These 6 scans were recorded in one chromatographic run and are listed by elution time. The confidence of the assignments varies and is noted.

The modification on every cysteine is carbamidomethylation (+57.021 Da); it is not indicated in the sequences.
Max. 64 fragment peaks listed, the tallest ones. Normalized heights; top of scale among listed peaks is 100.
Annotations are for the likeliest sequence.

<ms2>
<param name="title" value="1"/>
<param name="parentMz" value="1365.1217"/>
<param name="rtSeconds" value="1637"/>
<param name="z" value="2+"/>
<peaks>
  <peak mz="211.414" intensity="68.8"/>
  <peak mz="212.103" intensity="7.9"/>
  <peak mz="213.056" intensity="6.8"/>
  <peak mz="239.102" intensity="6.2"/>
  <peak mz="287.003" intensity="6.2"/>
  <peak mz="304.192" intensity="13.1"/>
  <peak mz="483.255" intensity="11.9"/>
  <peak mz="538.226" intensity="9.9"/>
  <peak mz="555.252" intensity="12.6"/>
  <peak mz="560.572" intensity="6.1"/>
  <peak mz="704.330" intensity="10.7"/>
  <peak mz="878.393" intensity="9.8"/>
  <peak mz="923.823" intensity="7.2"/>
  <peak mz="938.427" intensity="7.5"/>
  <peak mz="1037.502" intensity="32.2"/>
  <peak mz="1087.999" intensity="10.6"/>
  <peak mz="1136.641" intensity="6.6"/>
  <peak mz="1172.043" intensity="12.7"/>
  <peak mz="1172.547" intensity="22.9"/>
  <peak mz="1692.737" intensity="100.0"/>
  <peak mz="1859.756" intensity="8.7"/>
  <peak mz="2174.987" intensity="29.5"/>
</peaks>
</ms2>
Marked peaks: 704.330 y7, 878.393 y9 +SS, 1692.737 y17, 2174.987 y23, 1087.999 y23^2, 1172.043 y25^2 +PA, 555.252 b7, 938.427 b12, 1037.502 b13 +V, 538.226 b7-NH3, 212.103 int. NP, 483.255 int. PGSAAV, 1172.547 y25^2 isotope
Shortlist:
* SGGANPAPGSAAVPVSNNTSN[+0.9840]SSPSSSGNR - 30%
* SGGANPAPGSAAVPVSN[+0.9840]NTSNSSPSSSGNR - 15%
* SGGANPAPGSAAVPVSNN[+0.9840]TSNSSPSSSGNR - 15%
* other - 40%

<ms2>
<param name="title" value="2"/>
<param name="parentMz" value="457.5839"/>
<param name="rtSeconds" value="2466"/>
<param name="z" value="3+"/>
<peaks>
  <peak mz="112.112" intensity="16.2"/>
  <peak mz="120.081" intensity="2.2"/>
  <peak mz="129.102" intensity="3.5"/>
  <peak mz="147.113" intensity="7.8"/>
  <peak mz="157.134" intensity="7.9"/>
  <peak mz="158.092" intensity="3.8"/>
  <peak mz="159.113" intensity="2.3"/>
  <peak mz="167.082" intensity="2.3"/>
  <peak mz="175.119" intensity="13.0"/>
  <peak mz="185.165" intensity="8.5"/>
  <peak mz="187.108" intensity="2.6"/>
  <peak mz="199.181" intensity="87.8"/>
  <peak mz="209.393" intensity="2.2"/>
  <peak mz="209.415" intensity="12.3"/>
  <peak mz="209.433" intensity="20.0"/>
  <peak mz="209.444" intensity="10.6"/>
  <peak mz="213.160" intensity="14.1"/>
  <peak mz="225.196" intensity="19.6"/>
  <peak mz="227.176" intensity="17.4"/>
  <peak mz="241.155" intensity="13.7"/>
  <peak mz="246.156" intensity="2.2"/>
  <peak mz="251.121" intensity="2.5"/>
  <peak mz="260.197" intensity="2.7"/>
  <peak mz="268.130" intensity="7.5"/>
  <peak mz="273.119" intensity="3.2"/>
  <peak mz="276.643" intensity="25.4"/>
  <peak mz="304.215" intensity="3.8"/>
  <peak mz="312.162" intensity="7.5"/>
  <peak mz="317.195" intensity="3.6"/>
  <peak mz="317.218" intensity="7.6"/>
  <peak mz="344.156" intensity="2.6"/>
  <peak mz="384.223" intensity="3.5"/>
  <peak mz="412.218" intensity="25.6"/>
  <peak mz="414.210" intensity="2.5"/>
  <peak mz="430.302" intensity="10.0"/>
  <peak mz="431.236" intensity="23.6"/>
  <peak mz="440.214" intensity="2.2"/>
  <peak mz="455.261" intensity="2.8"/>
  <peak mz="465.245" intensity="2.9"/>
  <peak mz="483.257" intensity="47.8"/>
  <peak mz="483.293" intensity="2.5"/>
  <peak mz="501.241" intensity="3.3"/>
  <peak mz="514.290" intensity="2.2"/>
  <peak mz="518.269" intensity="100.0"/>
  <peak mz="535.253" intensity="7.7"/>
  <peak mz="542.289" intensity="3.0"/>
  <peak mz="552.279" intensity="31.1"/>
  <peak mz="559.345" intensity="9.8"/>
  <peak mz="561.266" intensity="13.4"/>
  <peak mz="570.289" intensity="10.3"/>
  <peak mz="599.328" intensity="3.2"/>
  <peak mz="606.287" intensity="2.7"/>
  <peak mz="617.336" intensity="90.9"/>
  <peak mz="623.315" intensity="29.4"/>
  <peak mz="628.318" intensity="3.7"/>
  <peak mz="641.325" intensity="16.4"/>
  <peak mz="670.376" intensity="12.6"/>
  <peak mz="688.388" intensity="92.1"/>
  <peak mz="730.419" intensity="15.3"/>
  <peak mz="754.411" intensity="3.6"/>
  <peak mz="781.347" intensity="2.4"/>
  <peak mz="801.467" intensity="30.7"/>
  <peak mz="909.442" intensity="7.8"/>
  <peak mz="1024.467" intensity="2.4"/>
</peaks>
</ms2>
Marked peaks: 175.119 y1 +R, 246.156 y2 +A, 317.195 y3 +A, 431.236 y4 +N, 518.269 y5 +S, 617.336 y6 +V, 730.419 y7 +I, 241.155 b2 +[+26.0157]-IT, 412.218 b4 +GN, 483.257 b5 +A, 570.289 b6 +S, 641.325 b7 +A, 754.411 b8 +I, 158.092 y1-NH3, 414.210 y4-NH3, 501.241 y5-NH3, 599.328 y6-H2O, 465.245 b5-H2O, 552.279 b6-H2O, 623.315 b7-H2O, 112.112 a1, 213.160 a2, 384.223 a4, 455.261 a5, 159.113 int. VS-CO, 187.108 int. VS, 273.119 int. TGN, 344.156 int. TGNA
Shortlist:
* [+26.0157]-ITGNASAIVSNAAR - 90%

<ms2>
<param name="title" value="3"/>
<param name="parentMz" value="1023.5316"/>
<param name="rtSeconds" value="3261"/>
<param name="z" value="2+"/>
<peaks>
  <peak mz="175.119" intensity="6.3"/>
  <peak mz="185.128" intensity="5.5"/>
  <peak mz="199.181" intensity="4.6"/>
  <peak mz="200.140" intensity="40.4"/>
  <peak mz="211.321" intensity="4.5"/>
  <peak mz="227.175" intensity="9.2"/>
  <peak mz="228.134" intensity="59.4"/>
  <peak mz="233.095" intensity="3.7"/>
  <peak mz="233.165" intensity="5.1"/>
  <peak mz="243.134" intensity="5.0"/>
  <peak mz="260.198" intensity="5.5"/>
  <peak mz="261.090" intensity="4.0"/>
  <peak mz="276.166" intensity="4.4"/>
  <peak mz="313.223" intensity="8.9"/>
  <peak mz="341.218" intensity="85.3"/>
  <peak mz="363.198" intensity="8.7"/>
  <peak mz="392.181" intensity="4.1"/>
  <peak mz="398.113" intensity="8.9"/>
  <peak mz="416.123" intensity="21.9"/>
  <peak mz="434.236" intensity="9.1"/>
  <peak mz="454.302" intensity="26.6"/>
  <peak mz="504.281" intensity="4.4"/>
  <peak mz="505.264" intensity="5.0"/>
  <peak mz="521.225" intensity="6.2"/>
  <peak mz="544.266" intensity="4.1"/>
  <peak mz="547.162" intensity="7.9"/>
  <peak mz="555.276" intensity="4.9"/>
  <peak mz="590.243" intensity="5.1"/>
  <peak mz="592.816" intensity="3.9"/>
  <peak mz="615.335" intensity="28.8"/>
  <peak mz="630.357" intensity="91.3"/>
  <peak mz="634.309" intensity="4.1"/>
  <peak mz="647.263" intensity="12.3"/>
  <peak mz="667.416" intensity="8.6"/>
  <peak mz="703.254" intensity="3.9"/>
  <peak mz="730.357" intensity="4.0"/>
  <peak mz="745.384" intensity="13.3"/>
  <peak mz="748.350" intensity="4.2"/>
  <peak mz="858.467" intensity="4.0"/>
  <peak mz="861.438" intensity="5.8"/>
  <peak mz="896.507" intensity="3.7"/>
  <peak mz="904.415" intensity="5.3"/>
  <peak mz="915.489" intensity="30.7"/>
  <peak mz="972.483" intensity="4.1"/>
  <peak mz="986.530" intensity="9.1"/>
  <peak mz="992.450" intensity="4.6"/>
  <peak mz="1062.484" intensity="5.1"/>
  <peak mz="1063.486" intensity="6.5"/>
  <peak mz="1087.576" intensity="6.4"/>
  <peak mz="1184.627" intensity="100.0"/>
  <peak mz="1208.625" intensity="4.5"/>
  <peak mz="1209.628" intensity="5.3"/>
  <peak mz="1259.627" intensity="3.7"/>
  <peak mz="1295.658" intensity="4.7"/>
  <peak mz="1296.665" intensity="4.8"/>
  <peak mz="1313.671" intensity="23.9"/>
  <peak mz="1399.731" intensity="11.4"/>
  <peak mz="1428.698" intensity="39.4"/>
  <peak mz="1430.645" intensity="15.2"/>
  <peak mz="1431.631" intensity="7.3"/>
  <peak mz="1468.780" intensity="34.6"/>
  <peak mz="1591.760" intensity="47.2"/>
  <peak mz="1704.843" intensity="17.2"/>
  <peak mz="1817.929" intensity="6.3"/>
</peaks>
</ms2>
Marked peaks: 175.119 y1 +R, 276.166 y2 +T, 363.198 y3 +S, 434.236 y4 +A, 630.357 y6 +PV, 745.384 y7 +D, 858.467 y8 +L, 915.489 y9 +G, 986.530 y10 +A, 1087.576 y11 +T, 1184.627 y12 +P, 592.816 y12^2, 1313.671 y13 +E, 1428.698 y14 +D, 1591.760 y15 +Y, 1704.843 y16 +L, 1817.929 y17 +L, 228.134 b2 +NI, 341.218 b3 +L, 454.302 b4 +L, 861.438 b7 +YDE, 1295.658 y13-H2O, 200.140 a2, 313.223 a3, 199.181 int. IL-CO, 227.175 int. IL, 392.181 int. LYD, 505.264 int. LLYD, 521.225 int. LYDE, 555.276 int. PTAGLD, 1296.665 y13-H2O isotope
Shortlist:
* NILLYDEPTAGLDPVASTR at M+1 - 99%

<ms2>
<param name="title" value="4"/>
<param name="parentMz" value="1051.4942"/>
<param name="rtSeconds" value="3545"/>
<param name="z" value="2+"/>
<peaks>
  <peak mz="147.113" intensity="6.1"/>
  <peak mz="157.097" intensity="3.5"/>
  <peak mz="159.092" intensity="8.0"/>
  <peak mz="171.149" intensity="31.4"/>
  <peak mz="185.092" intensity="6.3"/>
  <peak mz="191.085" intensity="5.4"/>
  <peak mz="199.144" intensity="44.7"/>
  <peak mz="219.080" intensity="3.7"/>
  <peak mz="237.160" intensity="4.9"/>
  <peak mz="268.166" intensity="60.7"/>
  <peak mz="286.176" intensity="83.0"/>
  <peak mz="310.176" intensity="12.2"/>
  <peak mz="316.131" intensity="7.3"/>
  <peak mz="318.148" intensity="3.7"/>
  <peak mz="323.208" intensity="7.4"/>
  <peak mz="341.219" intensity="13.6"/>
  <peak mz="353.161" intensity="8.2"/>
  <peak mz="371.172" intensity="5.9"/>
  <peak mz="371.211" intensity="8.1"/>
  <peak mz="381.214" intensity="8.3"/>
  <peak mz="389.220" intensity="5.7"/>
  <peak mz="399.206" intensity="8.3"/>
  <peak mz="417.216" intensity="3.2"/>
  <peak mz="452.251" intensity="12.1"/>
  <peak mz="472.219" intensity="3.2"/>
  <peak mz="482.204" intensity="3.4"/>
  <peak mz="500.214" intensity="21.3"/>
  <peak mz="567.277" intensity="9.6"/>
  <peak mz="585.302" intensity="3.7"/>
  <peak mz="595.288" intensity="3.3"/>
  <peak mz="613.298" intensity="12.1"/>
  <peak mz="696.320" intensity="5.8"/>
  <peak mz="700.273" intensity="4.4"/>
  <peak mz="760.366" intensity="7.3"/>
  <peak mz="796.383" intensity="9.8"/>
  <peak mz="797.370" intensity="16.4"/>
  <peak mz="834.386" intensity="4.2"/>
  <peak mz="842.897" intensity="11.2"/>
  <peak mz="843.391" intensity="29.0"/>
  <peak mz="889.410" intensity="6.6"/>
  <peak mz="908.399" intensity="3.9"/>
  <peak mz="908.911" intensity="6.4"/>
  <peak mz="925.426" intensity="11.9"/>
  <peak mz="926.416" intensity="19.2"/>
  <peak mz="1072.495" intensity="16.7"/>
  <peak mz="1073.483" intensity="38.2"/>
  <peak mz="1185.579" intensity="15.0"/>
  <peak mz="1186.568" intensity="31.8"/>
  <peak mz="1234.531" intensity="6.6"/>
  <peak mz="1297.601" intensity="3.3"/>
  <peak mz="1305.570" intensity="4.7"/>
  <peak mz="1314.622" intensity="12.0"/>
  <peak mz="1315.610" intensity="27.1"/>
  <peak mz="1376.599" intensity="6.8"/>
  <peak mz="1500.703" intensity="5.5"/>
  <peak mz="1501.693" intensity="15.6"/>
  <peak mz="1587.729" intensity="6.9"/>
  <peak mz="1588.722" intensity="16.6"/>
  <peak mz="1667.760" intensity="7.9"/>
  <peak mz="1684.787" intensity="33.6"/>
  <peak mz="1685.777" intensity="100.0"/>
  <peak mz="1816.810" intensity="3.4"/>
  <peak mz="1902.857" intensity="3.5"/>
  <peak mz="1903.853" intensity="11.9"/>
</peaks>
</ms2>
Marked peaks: 147.113 y1 +K, 310.176 y2 +Y, 381.214 y3 +A, 452.251 y4 +A, 567.277 y5 +D, 696.320 y6 +Q[+0.9840], 797.370 y7 +T, 926.416 y8 +E, 1073.483 y9 +F, 1186.568 y10 +L, 1315.610 y11 +E, 1501.693 y12 +W, 1588.722 y13 +S, 1685.777 y14 +P, 843.391 y14^2, 1816.810 y15 +M, 908.911 y15^2, 1903.853 y16 +S, 199.144 b2 +VV, 286.176 b3 +S, 417.216 b4 +M, 908.399 y8-H2O, 1297.601 y11-H2O, 1667.760 y14-H2O, 834.386 y14-H2O^2, 268.166 b3-H2O, 399.206 b4-H2O, 171.149 a2, 389.220 a4, 157.097 int. PS-CO, 185.092 int. PS, 191.085 int. SM-CO, 219.080 int. SM, 316.131 int. WE, 318.148 int. VSM, 353.161 int. PSW-H2O, 371.172 int. PSW, 500.214 int. PSWE, 613.298 int. PSWEL, 760.366 int. PSWELF, 159.092 imm(W)
Shortlist:
* VVSMPSWELFETQ[+0.9840]DAAYK - 99%

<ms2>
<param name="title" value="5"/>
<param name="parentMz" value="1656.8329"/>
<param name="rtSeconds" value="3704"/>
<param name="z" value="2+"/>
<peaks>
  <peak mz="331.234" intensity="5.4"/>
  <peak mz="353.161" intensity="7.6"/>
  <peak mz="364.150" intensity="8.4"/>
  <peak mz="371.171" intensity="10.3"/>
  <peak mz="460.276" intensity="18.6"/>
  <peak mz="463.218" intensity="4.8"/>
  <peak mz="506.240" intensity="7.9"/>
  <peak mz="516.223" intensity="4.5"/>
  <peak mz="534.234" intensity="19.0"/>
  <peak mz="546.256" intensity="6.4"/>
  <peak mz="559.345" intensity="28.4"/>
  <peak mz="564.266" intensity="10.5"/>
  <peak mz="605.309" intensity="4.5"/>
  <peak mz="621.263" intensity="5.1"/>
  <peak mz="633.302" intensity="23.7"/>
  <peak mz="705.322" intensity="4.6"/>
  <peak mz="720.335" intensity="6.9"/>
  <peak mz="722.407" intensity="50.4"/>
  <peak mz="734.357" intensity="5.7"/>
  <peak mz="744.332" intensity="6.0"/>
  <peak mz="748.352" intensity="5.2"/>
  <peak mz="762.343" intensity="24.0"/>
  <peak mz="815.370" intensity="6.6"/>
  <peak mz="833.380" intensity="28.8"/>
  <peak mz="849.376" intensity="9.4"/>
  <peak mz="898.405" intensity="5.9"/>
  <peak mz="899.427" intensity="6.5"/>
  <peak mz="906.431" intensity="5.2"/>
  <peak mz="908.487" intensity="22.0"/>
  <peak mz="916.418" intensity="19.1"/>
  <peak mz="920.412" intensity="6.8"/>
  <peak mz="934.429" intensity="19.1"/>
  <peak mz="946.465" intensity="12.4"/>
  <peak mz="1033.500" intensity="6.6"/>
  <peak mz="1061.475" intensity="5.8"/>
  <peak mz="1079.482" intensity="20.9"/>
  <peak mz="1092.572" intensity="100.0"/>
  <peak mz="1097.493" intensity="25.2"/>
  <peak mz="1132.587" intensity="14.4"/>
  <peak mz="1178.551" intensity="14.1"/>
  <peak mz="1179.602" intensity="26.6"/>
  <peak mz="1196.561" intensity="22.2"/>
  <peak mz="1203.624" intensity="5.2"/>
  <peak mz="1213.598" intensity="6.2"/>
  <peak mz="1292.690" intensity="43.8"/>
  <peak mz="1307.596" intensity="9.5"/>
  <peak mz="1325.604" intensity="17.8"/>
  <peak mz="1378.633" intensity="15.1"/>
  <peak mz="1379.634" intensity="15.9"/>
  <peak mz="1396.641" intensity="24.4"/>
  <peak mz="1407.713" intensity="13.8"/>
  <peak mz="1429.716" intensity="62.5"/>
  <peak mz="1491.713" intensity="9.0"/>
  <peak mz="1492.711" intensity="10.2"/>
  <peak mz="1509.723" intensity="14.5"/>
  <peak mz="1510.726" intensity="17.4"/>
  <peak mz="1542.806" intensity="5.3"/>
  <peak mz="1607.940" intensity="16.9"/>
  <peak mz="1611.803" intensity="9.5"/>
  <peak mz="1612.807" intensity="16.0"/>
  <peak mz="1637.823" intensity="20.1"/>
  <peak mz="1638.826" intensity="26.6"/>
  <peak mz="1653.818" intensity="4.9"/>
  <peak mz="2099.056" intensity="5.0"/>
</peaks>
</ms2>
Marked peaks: 1132.587 y11, 1203.624 y12 +A, 1429.716 y14 +PE, 1542.806 y15 +I, 2099.056 y21, 1213.598 b11, 1097.493 b10-NH3, 1196.561 b11-NH3
Shortlist:
* TPETDLLETNVAAADDLIPEAPANTTLDTTAK at M+1 - 60%
* other - 40%

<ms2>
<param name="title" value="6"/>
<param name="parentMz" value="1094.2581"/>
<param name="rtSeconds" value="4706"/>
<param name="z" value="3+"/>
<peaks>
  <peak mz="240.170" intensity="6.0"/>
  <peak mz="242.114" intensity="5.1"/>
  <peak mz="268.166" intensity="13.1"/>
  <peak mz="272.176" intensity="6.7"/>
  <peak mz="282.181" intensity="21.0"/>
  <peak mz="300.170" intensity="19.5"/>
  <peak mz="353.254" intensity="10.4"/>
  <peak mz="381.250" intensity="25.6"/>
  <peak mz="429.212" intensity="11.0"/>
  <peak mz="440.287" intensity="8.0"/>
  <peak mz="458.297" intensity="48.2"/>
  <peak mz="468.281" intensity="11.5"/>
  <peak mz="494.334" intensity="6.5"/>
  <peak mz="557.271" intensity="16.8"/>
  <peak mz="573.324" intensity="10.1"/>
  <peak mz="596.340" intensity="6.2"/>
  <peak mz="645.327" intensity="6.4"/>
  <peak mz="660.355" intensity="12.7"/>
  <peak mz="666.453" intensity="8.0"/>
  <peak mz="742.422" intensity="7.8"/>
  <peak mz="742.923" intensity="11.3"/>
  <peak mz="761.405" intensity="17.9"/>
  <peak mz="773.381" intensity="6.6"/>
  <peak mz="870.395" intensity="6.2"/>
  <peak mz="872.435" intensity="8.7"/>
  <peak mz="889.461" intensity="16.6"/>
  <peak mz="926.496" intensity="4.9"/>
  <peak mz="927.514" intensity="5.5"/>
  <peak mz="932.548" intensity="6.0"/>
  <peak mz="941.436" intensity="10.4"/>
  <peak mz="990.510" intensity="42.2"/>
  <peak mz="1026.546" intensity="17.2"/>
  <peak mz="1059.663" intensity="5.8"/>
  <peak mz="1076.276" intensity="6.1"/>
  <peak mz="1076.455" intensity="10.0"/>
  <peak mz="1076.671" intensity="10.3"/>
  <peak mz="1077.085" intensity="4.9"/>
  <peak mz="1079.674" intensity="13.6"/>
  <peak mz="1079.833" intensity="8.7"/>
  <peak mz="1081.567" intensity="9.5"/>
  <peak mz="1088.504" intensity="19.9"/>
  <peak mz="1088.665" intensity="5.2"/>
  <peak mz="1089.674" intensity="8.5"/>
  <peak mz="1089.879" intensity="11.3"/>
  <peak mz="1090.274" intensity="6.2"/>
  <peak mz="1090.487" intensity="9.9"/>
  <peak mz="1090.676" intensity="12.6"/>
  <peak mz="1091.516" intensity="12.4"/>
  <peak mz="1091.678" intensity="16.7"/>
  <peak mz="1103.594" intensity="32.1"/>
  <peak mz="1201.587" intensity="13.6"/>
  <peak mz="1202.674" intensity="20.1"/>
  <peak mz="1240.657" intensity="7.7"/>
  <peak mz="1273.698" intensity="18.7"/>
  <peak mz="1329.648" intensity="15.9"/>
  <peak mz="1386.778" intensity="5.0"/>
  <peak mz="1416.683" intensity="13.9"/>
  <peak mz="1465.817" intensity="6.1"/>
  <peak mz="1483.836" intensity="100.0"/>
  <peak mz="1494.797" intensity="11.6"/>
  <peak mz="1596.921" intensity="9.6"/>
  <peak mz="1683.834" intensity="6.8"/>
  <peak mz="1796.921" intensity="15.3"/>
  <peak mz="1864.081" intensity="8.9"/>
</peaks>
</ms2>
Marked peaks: 458.297 y4, 573.324 y5 +D, 660.355 y6 +S, 761.405 y7 +T, 889.461 y8 +Q, 990.510 y9 +T, 1103.594 y10 +L, 1273.698 y12 +AV, 1386.778 y13 +L, 1483.836 y14 +P, 742.422 y14^2, 1596.921 y15 +L, 1864.081 y18 +PGL, 932.548 y18^2, 300.170 b2 +LW, 429.212 b3 +E, 557.271 b4 +Q, 870.395 b7 +PSE, 941.436 b8 +A, 1088.504 b9 +F, 1201.587 b10 +L, 1329.648 b11 +Q, 1416.683 b12 +S, 1683.834 b15 +PGL, 1796.921 b16 +L, 440.287 y4-H2O, 872.435 y8-NH3, 1465.817 y14-H2O, 272.176 a2, 242.114 int. SPG, 268.166 int. PGL, 282.181 int. PLA, 381.250 int. PGLL, 494.334 int. PLAVL, 645.327 int. PSEAFL, 742.923 y14^2 isotope
Shortlist:
* LWEQPSEAFLQSPGLLPLAVLTQTSDPTLK at M+1 - 99%

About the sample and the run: The analysed material came from Synechocystis sp. PCC 6803 substr. GT-I. Recorded for this sample: strain: PCC 6803 substrain GT-I; material: cells; medium: BG-11; setting: turbidostat photobioreactor, artificial day-night light regime, 7% CO2. The peptides result from digestion with trypsin. Instrument used: Q Exactive HF. Fragmentation used: HCD.